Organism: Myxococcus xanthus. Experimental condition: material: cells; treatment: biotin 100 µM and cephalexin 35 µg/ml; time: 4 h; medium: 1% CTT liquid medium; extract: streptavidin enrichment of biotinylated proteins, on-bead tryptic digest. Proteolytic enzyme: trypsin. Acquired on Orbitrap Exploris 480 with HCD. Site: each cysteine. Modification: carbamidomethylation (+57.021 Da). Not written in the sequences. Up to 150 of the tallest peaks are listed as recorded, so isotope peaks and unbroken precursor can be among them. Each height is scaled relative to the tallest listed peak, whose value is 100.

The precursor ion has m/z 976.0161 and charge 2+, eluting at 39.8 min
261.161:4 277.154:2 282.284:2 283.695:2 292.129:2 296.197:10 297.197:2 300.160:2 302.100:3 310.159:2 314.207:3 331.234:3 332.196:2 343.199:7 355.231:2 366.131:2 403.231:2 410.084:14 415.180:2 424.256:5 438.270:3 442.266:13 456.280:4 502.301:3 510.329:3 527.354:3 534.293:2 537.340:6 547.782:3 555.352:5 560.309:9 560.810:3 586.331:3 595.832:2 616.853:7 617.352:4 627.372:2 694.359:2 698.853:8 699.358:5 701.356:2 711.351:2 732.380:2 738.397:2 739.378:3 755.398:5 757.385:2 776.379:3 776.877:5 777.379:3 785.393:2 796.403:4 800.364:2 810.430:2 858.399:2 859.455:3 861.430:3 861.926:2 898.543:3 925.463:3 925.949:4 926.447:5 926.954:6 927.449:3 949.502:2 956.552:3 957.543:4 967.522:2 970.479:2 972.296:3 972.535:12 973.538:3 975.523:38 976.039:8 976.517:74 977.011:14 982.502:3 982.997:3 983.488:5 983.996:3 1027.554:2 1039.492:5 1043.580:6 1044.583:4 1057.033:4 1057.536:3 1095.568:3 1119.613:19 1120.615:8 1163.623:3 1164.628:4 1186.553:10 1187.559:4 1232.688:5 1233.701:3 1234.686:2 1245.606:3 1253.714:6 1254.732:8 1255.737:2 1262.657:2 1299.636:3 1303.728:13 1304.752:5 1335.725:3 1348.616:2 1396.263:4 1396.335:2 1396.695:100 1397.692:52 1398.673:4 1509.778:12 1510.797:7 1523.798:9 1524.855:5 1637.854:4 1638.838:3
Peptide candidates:
  VTIQLPIFNEMYVVER [0.90]
Modified residues: none; Error: -5.5 ppm; Bond coverage: 10 of 15; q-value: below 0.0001
Interpreted peaks: 403.23 y3, 502.30 y4, 796.40 y6, 925.46 y7, 1039.49 y8, 1186.55 y9, 1299.64 y10, 1396.70 y11, 698.85 y11++, 1509.78 y12, 755.40 y12++, 1637.85 y13, 314.21 b3, 442.27 b4, 555.35 b5, 810.43 y13-H2O++, 296.20 b3-H2O, 424.26 b4-H2O, 537.34 b5-H2O, 527.35 a5, 967.52 precursor-NH3++, 261.16 int(IF), 343.20 int(TIQ), 456.28 int(TIQL), 699.36 y11++ isotope, 1187.56 y9 isotope, 1397.69 y11 isotope